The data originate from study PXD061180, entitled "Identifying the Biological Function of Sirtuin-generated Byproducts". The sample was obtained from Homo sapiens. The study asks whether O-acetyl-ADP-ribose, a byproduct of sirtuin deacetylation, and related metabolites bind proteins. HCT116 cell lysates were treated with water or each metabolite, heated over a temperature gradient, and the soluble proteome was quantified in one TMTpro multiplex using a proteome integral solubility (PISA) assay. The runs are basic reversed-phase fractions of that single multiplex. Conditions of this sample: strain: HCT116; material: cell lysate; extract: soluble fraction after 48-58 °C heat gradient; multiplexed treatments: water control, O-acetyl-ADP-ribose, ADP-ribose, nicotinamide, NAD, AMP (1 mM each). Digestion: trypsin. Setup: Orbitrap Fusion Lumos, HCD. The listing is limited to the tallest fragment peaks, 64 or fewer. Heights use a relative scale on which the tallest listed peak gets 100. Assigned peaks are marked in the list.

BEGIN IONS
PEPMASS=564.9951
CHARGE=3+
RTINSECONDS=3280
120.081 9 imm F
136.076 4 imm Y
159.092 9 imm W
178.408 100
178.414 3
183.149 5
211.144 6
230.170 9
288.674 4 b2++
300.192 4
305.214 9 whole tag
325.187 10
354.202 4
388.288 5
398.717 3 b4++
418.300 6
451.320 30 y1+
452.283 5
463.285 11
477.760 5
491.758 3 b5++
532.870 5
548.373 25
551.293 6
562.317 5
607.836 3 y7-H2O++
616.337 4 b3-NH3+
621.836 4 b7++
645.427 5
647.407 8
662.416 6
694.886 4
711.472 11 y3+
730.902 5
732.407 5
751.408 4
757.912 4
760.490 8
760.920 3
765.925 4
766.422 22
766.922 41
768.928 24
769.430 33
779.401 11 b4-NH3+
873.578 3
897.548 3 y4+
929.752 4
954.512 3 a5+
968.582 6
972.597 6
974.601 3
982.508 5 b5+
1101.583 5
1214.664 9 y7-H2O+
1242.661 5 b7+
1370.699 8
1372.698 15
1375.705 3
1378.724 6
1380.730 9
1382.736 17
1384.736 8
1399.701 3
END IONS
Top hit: [TMTpro]-RDGYWFLK[TMTpro], 0.90
Chemical formula: C69[13C]14H123N15[15N]4O18
Calculated monoisotopic mass: 1691.9645 Da
Matched intensity: 21%
Bonds covered: 4 of 7
Species: Homo sapiens
Neutral mass: 1691.963 Da
Order not fixed by the main ion series: R1-D2, G3-Y4, F6-L7